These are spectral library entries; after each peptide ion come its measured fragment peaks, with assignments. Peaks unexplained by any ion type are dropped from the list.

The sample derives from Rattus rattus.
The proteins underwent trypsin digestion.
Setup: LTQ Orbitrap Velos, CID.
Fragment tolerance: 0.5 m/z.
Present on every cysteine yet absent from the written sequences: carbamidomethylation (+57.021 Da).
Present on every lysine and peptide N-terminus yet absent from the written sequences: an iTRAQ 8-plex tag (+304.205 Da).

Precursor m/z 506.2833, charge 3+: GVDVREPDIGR
175.12	1	y1
345.35	18	y3
362.35	1	b1
461.36	2	b2
471.49	100	y8++
557.29	3	y5
576.34	44	b3
577.31	8	b3 13C
586.97	11	b8++
686.52	2	y6
P(correct): 0.99